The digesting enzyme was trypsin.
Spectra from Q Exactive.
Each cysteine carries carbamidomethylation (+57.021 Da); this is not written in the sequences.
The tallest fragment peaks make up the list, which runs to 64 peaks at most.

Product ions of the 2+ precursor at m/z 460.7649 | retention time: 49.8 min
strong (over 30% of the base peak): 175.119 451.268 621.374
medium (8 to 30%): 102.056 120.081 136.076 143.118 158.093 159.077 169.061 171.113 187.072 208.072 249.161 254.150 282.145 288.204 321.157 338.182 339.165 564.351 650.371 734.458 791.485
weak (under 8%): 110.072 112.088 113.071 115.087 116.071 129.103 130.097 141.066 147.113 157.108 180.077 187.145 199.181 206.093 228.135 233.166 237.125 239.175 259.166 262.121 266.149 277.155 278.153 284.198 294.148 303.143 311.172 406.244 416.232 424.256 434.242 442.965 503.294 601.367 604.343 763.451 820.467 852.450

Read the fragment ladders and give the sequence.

Precursor m/z 460.7649, charge 2+, neutral mass 919.515 Da.

Here is the y series, read from the C-terminus and starting from water plus a proton (19.018):
y1 175.119: +156.101 = R
y2 338.182: +163.063 = Y
y3 451.268: +113.086 = L/I
y4 564.351: +113.083 = L/I
y5 621.374: +57.023 = G
y6 734.458: +113.084 = L/I
y7 791.485: +57.027 = G
Between the last y ion and the whole peptide (MH+): 129.04 = E

For the matched peptide, EGLGLLYR, the calculated mass is 919.513 Da. These steps cannot tell L from I.

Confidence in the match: 99%
Matched peaks:
102.056  a1+
112.088  immonium R-NH3
136.076  immonium Y
143.118  int GL-CO
157.108  y1-H2O+
158.093  y1-NH3+
159.077  a2+
169.061  b2-H2O+
171.113  int GL
175.119  y1+
187.072  b2+
228.135  int GLG
249.161  int LY-CO
277.155  int LY
282.145  b3-H2O+
284.198  int LGL
321.157  y2-NH3+
338.182  y2+
339.165  b4-H2O+
434.242  y3-NH3+
451.268  y3+
564.351  y4+
604.343  y5-NH3+
621.374  y5+
734.458  y6+
791.485  y7+